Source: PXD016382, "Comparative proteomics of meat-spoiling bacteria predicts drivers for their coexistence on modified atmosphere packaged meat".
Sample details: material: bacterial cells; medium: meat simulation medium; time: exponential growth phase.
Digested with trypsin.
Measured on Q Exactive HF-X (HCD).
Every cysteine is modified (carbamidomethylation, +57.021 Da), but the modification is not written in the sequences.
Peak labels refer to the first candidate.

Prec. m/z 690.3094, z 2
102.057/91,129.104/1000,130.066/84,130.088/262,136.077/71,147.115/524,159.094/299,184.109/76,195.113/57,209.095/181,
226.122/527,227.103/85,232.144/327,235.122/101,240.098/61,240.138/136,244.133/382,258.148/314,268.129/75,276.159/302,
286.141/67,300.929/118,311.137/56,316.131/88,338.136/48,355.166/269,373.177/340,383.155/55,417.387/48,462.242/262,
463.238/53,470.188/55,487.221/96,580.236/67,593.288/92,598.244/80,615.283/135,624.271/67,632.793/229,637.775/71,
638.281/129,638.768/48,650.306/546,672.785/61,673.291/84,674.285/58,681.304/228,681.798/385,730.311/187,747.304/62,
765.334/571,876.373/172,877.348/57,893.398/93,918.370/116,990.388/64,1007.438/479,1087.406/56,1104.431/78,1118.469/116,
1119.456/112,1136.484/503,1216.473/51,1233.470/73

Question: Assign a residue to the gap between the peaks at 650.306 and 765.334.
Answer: The residue matching the gap of 115.028 is asparagine (N) with deamidation, residue mass 115.027.

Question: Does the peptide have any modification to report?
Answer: Yes, the peptide has deamidation on N6.

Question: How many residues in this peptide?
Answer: 11 residues.

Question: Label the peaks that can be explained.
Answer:
102.057  imm. E
129.104  y1-H2O
130.088  y1-NH3
147.115  y1
159.094  imm. W
226.122  b2-H2O
227.103  b2-NH3
244.133  b2
258.148  y2-H2O
276.159  y2
316.131  int(WE)
355.166  b3-H2O
373.177  b3
462.242  y3
487.221  b4
593.288  y4
615.283  b5
632.793  y10^2
650.306  y5
681.304  precursor-H2O^2
681.798  precursor-NH3^2
730.311  b6
765.334  y6
876.373  y7-NH3
893.398  y7
918.370  b8
1007.438  y8
1118.469  y9-H2O
1119.456  y9-NH3
1136.484  y9
1216.473  b10-NH3

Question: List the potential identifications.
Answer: DKENQN(+0.98)GMWEK (confidence 99%)